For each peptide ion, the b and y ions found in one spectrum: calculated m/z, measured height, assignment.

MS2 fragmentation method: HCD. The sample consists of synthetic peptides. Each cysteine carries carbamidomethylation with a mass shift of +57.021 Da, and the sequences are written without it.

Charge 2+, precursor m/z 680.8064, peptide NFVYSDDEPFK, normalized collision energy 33
147.113 = 33 [y1]
262.119 = 57 [b2]
294.181 = 12 [y2]
361.187 = 46 [b3]
391.234 = 92 [y3]
520.277 = 19 [y4]
635.304 = 20 [y5]
750.330 = 12 [y6]
837.362 = 47 [y7]
1000.426 = 100 [y8]
1099.494 = 60 [y9]

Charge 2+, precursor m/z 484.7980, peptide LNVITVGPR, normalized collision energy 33
175.119 = 25 [y1]
228.134 = 100 [b2]
265.158 = 2 [y5^2]
272.172 = 10 [y2]
327.203 = 24 [b3]
329.193 = 28 [y3]
428.256 = 16 [y8^2]
428.262 = 16 [y4]
529.309 = 95 [y5]
642.393 = 96 [y6]
741.462 = 70 [y7]
855.505 = 30 [y8]

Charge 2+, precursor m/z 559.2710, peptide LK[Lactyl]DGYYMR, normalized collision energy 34
175.119 = 79 [y1]
306.159 = 3 [y2]
314.207 = 10 [b2]
469.223 = 8 [y3]
502.729 = 5 [y7^2]
632.286 = 5 [y4]
689.308 = 52 [y5]
804.334 = 100 [y6]
1004.451 = 31 [y7]

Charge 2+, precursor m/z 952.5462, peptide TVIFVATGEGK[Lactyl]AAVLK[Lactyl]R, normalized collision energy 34
175.119 = 24 [y1]
201.123 = 45 [b2]
314.207 = 40 [b3]
375.235 = 13 [y2]
461.276 = 19 [b4]
488.319 = 23 [y3]
560.344 = 4 [b5]
587.388 = 13 [y4]
631.381 = 2 [b6]
658.425 = 17 [y5]
729.462 = 25 [y6]
918.493 = 2 [b9]
929.578 = 9 [y7]
986.599 = 43 [y8]
1115.642 = 19 [y9]
1172.663 = 64 [y10]
1273.711 = 65 [y11]
1344.748 = 100 [y12]
1443.817 = 29 [y13]
1590.885 = 18 [y14]
1703.969 = 3 [y15]

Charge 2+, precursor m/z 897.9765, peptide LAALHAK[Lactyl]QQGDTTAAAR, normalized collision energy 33
175.119 = 11 [y1]
185.128 = 17 [b2]
246.156 = 5 [y2]
256.166 = 34 [b3]
317.193 = 4 [y3]
369.250 = 5 [b4]
388.230 = 6 [y4]
489.278 = 3 [y5]
506.309 = 33 [b5]
577.346 = 29 [b6]
590.326 = 31 [y6]
705.353 = 9 [y7]
713.855 = 65 [y13^2]
762.374 = 25 [y8]
770.397 = 18 [y14^2]
777.462 = 17 [b7]
805.916 = 13 [y15^2]
841.434 = 6 [y16^2]
890.433 = 26 [y9]
905.520 = 8 [b8]
1018.491 = 34 [y10]
1033.579 = 6 [b9]
1205.627 = 4 [b11]
1218.607 = 62 [y11]
1289.644 = 100 [y12]
1426.703 = 39 [y13]
1549.797 = 2 [b15]